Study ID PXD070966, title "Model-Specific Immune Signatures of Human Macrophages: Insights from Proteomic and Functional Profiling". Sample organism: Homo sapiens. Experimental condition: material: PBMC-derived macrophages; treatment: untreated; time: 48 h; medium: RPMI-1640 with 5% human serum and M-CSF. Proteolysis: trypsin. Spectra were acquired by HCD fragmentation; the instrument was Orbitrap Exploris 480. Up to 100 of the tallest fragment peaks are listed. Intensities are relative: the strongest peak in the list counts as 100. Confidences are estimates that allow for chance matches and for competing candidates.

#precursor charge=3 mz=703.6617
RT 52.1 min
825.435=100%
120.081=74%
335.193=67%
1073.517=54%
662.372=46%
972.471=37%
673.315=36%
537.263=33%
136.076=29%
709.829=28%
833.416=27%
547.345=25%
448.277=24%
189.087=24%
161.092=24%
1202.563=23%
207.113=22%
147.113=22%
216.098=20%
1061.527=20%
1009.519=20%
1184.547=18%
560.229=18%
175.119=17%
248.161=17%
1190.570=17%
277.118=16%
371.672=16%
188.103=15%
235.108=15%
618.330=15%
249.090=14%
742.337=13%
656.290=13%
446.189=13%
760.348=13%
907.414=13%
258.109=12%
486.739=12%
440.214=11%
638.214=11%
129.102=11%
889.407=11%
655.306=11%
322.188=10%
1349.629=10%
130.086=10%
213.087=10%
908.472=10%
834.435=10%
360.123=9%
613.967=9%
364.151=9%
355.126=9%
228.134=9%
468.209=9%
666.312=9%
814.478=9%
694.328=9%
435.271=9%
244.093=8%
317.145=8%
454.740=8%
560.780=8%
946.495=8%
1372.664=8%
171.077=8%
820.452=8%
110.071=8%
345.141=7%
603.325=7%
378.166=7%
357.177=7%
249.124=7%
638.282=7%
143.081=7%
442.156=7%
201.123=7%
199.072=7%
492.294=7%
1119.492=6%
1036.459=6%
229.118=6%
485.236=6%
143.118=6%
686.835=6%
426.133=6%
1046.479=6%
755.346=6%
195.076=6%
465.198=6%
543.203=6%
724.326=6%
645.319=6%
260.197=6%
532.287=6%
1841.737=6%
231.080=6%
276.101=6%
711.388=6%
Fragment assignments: 147.11: y1+, 248.16: y2+, 335.19: y3+, 448.28: y4+, 547.35: y5+, 662.37: y6+, 825.44: y7+, 972.47: y8+, 486.74: y8++, 1073.52: y9+, 537.26: y9++, 1202.56: y10+, 1349.63: y11+, 189.09: b2+, 317.15: b3+, 446.19: b4+, 560.23: b5+, 673.32: b6+, 760.35: b7+, 907.41: b8+, 1036.46: b9+, 129.10: y1-H2O+, 130.09: y1-NH3+, 908.47: y8-CH4SO+, 454.74: y8-CH4SO++, 1009.52: y9-CH4SO+, 1184.55: y10-H2O+, 666.31: y11-H2O++, 1372.66: y12-CH4SO+, 709.83: y12-H2O++, 171.08: b2-H2O+, 543.20: b5-NH3+, 655.31: b6-H2O+, 656.29: b6-NH3+, 742.34: b7-H2O+, 889.41: b8-H2O+, 1119.49: b10-H2O+, 161.09: a2+, 645.32: a6+, 188.10: internal SQ-CO, 201.12: internal IS, 207.11: internal SF-CO, 216.10: internal SQ, 228.13: internal NI, 231.08: internal TM(ox)-H2O, 235.11: internal SF, 244.09: internal EN, 249.09: internal TM(ox), 249.12: internal FE-CO, 258.11: internal QE, 277.12: internal FE, 345.14: internal SQE, 357.18: internal ENI, 364.15: internal SFE, 378.17: internal FET, 426.13: internal M(ox)YD, 465.20: internal SFET, 485.24: internal QENI, 120.08: immonium F, 136.08: immonium Y
Assignment: TSQENISFETM(ox)YDVLSTK
Estimated probability: 99%
Lower-ranked matches: -
Modified residues: oxidation on M11 | Backbone bonds with an ion: 16 of 17 | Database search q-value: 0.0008 | Source protein: Acid ceramidase (ASAH1, Q13510) | Precursor neutral mass: 2107.963 Da | Residues the ladder does not order: T1-S2